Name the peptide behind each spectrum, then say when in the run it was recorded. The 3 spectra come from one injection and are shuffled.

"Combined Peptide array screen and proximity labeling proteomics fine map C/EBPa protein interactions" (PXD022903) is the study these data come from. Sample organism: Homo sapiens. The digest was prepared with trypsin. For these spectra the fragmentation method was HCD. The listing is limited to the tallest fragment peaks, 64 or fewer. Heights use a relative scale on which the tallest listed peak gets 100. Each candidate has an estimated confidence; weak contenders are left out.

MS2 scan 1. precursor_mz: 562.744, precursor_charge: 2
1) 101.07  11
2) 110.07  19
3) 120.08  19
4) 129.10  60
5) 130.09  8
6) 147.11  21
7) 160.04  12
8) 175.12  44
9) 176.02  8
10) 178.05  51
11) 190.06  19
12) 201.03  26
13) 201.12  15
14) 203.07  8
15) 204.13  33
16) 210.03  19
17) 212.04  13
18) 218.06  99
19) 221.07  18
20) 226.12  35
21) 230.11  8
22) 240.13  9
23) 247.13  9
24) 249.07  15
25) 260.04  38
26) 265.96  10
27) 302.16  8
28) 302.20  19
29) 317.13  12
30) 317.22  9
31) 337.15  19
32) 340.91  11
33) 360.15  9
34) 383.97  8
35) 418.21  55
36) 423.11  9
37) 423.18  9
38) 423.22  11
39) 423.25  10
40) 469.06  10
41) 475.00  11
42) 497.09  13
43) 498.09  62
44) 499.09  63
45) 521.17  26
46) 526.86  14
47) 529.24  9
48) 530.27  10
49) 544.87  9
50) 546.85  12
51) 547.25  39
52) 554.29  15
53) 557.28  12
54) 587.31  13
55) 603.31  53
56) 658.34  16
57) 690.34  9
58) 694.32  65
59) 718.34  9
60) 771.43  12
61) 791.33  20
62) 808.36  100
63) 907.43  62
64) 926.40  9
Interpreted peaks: {"y1": 175.12, "y4": 418.21, "y5": 547.25, "y6": 694.32, "y7": 808.36, "y8": 907.43, "b2": 218.06, "b3": 317.13, "y5-18": 529.24, "y7-17": 791.33, "a2": 190.06, "imm. F": 120.08}
Suggested sequence: GC[Carbamidomethyl]VNFEGADR (confidence 99%)
RT: 28.6 min

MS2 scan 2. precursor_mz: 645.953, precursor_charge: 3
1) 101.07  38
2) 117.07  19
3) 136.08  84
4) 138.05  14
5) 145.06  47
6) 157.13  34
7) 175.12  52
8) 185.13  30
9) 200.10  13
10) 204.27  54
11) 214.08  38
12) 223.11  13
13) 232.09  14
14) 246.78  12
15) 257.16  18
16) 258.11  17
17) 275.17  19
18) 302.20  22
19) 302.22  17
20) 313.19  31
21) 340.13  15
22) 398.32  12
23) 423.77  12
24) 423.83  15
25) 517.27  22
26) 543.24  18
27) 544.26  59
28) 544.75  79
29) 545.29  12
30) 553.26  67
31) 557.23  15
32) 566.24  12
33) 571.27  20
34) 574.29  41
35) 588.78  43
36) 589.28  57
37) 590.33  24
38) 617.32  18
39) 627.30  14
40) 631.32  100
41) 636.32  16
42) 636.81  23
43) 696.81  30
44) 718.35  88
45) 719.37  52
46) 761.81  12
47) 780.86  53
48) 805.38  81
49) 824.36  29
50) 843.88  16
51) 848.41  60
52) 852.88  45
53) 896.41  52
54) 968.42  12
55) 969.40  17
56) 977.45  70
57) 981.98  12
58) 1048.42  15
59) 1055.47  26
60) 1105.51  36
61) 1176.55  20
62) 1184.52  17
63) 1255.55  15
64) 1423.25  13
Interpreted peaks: {"y2": 275.17, "y5": 517.27, "y6": 574.29, "y7": 631.32, "y8": 718.35, "y9": 805.38, "y11": 1055.47, "y12": 1184.52, "y13": 1255.55, "y14(2+)": 696.81, "y16(2+)": 780.86, "y17(2+)": 824.36, "y18(2+)": 852.88, "y19(2+)": 896.41, "b2": 145.06, "b3": 232.09, "b12(2+)": 566.24, "y2-18": 257.16, "y18-18(2+)": 843.88, "b3-18": 214.08, "b12-18(2+)": 557.23, "a2": 117.07, "p(2+)": 968.42, "imm. Q": 101.07, "imm. Y": 136.08}
Suggested sequence: GSSGSPAHAESYSSGGGGQQK (confidence 99%)
RT: 9.7 min

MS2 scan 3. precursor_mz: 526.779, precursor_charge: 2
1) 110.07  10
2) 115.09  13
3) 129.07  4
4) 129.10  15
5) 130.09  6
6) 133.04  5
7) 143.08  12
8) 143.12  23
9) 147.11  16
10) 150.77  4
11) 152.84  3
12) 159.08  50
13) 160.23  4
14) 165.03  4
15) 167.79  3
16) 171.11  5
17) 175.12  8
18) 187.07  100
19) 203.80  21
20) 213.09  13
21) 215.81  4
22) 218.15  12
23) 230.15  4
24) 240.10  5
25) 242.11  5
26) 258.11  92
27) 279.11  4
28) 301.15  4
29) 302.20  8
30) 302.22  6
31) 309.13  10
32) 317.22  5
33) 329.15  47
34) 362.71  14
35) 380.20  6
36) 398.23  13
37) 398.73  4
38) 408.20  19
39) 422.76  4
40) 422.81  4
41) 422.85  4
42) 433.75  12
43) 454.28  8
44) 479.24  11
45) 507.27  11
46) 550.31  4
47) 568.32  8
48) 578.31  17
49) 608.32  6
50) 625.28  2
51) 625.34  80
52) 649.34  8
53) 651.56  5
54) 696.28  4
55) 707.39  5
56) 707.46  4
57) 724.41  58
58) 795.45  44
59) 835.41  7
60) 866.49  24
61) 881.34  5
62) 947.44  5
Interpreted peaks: {"y1": 147.11, "y2": 218.15, "y3": 317.22, "y4": 454.28, "y5": 568.32, "y6": 625.34, "y7": 724.41, "y7(2+)": 362.71, "y8": 795.45, "y8(2+)": 398.23, "y9": 866.49, "y9(2+)": 433.75, "b2": 187.07, "b3": 258.11, "b4": 329.15, "b9": 835.41, "y1-18": 129.10, "y1-17": 130.09, "y6-17": 608.32, "y7-17": 707.39, "b3-18": 240.10, "a2": 159.08, "a4": 301.15, "internal AA-28": 115.09, "internal AA": 143.08, "internal AV-28": 143.12, "internal AV": 171.11, "internal GNH": 309.13, "internal VGNH": 408.20, "imm. H": 110.07}
Suggested sequence: DAAAVGNHVAK (confidence 99%)
RT: 11.4 min